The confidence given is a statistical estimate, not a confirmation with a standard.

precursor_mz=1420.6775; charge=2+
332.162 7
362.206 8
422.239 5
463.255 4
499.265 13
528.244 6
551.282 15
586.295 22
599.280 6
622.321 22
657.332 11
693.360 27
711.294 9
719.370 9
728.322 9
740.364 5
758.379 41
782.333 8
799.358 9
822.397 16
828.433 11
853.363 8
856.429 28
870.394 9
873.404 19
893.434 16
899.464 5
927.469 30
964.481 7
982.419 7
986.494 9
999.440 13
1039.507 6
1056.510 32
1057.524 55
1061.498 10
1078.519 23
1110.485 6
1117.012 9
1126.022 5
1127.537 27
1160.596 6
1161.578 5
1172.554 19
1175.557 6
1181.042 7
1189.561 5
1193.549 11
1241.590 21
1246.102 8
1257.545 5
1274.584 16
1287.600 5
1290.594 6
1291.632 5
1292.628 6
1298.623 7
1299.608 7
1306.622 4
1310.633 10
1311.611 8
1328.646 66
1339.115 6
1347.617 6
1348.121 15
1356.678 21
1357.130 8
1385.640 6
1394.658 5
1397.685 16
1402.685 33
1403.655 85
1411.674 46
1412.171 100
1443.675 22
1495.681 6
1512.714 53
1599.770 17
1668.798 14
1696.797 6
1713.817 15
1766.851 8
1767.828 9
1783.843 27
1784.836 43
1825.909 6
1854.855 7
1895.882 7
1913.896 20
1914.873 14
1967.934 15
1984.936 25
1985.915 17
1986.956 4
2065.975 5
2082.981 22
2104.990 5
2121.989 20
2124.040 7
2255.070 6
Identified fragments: 332.162: b(3)-H2O; 362.206: y(3); 463.255: b(4); 499.265: y(4); 586.295: y(5); 657.332: y(6); 719.370: b(6); 740.364: y(7)-H2O; 758.379: y(7); 828.433: a(7); 856.429: b(7); 873.404: y(8); 927.469: b(8); 986.494: y(9); 1039.507: y(10)-H2O; 1056.510: b(9); 1057.524: y(10); 1061.498: y(21)^2+; 1117.012: y(22)-NH3^2+; 1127.537: b(10); 1172.554: y(11); 1181.042: y(23)-NH3^2+; 1189.561: y(23)^2+; 1241.590: b(11); 1246.102: y(24)^2+; 1290.594: b(25)^2+; 1298.623: b(12); 1310.633: y(13)-H2O; 1311.611: y(13)-NH3; 1328.646: y(13); 1339.115: b(26)-NH3^2+; 1347.617: b(26)^2+; 1348.121: b(26)^2+ M+1; 1397.685: b(13); 1411.674: precursor-H2O^2+; 1412.171: precursor-NH3^2+; 1443.675: y(14); 1495.681: b(14)-NH3; 1512.714: b(14); 1599.770: y(16); 1668.798: b(16); 1696.797: y(17)-NH3; 1713.817: y(17); 1766.851: y(18)-H2O; 1767.828: y(18)-NH3; 1783.843: b(17); 1784.836: y(18); 1854.855: b(18); 1895.882: y(19)-H2O; 1913.896: y(19); 1967.934: b(19); 1984.936: y(20); 2065.975: b(20)-NH3; 2082.981: b(20); 2104.990: y(21)-NH3; 2121.989: y(21); 2255.070: b(22)
Suggested sequence: YSVLQQHAEANGVDGVDALDTASHTNK
Confidence: 99%
Theoretical neutral mass: 2839.3373 Da | Error: +1.1 ppm | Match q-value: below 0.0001 | Protein: Sortilin (SORT1, Q99523) | Protein positions: 792-818 | Taxon: Homo sapiens | Measured neutral mass: 2839.340 Da | Order not fixed by the main ion series: Y1-V3, G15-V16

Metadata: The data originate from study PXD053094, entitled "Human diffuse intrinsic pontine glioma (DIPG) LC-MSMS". This sample is of Homo sapiens origin. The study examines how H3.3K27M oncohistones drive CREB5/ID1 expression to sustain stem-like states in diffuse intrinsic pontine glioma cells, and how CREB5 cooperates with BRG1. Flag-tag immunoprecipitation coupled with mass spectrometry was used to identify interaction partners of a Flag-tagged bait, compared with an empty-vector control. Conditions of this sample: material: anti-Flag immunoprecipitate from whole-cell lysate; extract: Flag affinity pull-down, SDS-PAGE gel bands. Peptides were produced with trypsin as the protease. Fragmentation was carried out by HCD, with Q Exactive HF as the instrument.